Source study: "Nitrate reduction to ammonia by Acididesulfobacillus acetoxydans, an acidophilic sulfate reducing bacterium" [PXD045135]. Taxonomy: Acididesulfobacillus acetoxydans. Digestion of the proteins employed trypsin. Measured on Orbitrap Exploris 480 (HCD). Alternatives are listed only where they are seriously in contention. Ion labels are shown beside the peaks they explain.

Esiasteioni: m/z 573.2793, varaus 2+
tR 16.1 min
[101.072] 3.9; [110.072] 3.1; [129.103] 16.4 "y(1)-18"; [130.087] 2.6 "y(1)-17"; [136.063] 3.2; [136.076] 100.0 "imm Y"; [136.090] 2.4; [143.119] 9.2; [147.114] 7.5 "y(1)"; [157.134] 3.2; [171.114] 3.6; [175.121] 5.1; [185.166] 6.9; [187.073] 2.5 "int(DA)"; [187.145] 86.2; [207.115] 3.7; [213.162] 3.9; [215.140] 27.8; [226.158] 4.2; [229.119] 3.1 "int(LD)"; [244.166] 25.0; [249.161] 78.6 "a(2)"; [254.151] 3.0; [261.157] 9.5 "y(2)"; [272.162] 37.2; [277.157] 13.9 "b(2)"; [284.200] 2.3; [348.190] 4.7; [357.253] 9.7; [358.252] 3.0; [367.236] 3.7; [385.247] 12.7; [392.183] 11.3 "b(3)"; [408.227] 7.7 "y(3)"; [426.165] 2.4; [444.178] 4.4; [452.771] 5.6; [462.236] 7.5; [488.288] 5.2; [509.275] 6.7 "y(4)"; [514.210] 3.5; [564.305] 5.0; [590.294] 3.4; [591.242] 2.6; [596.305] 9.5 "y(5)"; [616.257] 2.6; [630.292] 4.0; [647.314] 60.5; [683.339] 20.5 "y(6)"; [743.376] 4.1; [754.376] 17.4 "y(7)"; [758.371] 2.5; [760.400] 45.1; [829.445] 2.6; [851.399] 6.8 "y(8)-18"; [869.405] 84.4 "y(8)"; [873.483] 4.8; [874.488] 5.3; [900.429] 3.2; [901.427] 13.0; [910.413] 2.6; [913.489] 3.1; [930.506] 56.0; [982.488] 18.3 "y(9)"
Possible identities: {"YLDASSTFNK": "very high"}
PTMs: none
Chemical formula: C51H76N12O18
Monoisotopic mass: 1144.5401 Da
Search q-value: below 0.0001
Organism: Acididesulfobacillus acetoxydans
Observed mass: 1144.544 Da
Residues whose order the peaks leave open: none